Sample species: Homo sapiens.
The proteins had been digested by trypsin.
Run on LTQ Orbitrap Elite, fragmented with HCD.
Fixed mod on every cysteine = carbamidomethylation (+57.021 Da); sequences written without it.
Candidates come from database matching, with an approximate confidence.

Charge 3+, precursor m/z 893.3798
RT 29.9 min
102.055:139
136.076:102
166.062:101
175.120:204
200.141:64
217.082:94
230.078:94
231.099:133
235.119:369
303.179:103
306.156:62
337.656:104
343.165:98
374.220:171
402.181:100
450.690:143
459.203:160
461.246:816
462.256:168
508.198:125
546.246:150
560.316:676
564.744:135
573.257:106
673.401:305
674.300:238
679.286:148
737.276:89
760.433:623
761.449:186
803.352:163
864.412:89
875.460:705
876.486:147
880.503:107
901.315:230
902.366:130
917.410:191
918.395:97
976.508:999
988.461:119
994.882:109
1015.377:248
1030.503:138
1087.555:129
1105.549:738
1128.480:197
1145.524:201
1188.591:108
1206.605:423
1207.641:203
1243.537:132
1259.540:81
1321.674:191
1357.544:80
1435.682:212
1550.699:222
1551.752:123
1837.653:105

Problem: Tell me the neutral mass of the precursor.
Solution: In daltons, 2677.118, from (m/z − 1.00728) × 3.

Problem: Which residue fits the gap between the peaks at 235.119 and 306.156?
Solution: Observed difference: 71.037. Matching residue: alanine (A). Residue mass: 71.037.

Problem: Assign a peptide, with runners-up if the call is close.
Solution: PHAGGGS[Phospho]QENLDNDTETDSLVSAQR
Confidence: secure, 99%

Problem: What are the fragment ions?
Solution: 102.055 immonium E, 175.120 y1, 217.082 internal DT, 230.078 internal DN, 231.099 internal TE, 235.119 b2, 303.179 y2, 306.156 b3, 337.656 b8-H3PO4 2+, 343.165 internal NLD, 374.220 y3, 461.246 y4, 546.246 b7-H3PO4, 560.316 y5, 573.257 b12-H3PO4 2+, 673.401 y6, 674.300 b8-H3PO4, 760.433 y7, 803.352 b9-H3PO4, 875.460 y8, 901.315 b9, 976.508 y9, 1015.377 b10, 1105.549 y10, 1188.591 y11-H2O, 1206.605 y11, 1259.540 b13-H3PO4, 1435.682 y13, 1550.699 y14

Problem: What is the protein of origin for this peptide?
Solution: Segment polarity protein dishevelled homolog DVL-3 (DVL3, Q92997), residues 119 to 143.

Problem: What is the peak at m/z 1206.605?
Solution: m/z 1206.605 is due to y11, that is, the last 11 residues (TETDSLVSAQR), charge 1+.